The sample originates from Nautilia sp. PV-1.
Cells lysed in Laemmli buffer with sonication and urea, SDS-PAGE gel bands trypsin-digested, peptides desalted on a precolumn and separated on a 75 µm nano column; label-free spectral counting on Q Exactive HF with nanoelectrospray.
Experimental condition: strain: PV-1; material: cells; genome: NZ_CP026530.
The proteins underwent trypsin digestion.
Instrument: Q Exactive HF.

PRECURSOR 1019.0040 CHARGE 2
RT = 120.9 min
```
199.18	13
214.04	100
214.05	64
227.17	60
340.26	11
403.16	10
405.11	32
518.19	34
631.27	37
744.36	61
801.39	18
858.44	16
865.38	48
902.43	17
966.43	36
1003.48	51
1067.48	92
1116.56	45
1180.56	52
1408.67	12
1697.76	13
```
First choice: ILIC(+57.02)EDIITTGGSAM(+15.99)EAAR 90%
Modified residues: carbamidomethylation on C4 and oxidation on M15
Elemental formula: C84H145N23O31S2
Calculated monoisotopic mass: 2035.9918 Da
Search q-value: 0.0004
Interpreted peaks: a2 (199.18) | b2 (227.17) | b3 (340.26) | internal IC(+57.02)E (403.16) | internal C(+57.02)ED (405.11) | internal IC(+57.02)ED (518.19) | b6 (744.36) | y9-CH4SO (801.39) | y9 (865.38) | y10-CH4SO (902.43) | y10 (966.43) | y11-CH4SO (1003.48) | y11 (1067.48) | y12-CH4SO (1116.56) | y12 (1180.56) | y14 (1408.67) | y16 (1697.76)